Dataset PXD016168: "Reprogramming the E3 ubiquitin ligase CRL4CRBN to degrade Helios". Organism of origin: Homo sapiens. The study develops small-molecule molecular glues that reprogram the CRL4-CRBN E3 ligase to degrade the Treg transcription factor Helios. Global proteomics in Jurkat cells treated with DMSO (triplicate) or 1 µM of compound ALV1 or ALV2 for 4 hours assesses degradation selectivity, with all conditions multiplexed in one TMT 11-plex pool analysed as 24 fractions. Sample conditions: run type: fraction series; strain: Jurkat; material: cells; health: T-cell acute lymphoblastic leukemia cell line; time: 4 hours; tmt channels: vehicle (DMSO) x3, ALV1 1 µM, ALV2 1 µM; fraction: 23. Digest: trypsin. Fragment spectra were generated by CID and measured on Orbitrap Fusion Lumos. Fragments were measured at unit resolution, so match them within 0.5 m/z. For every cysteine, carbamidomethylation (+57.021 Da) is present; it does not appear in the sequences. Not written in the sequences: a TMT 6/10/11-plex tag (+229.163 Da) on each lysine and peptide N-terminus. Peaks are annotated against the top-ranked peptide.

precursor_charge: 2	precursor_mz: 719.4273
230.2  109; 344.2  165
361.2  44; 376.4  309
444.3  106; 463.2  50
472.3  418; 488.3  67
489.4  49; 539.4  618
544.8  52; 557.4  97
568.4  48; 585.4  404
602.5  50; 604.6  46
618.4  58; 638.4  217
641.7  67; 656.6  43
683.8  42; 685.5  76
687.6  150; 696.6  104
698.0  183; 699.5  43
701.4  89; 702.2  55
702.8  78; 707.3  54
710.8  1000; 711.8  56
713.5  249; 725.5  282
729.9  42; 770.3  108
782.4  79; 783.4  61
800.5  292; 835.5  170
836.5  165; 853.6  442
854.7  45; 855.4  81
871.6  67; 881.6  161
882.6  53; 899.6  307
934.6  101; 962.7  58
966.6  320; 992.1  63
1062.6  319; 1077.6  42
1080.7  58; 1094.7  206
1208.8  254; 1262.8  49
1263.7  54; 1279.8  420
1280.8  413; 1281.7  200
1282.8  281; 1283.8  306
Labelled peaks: 376.4 = y1 +K, 539.4 = y2 +Y, 638.4 = y3 +V, 725.5 = y4 +S, 853.6 = y5 +Q, 966.6 = y6 +L, 1094.7 = y7 +Q, 344.2 = b1 +N, 472.3 = b2 +Q, 585.4 = b3 +L, 713.5 = b4 +Q, 800.5 = b5 +S, 899.6 = b6 +V, 1062.6 = b7 +Y, 835.5 = y5-H2O, 1077.6 = y7-NH3, 568.4 = b3-NH3, 782.4 = b5-H2O, 881.6 = b6-H2O, 444.3 = a2, 557.4 = a3, 685.5 = a4, 871.6 = a6, 710.8 = precursor-H2O++, 854.7 = y5 isotope
Sequence: NQLQSVYK (confidence 99%)
PTMs: only the fixed ones; Elemental formula: C59[13C]8H110N14[15N]2O18; Explained intensity: 60%; Backbone bonds with an ion: 7 of 7; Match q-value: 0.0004; Organism: Homo sapiens; Neutral mass: 1436.840 Da; Order taken from the database: none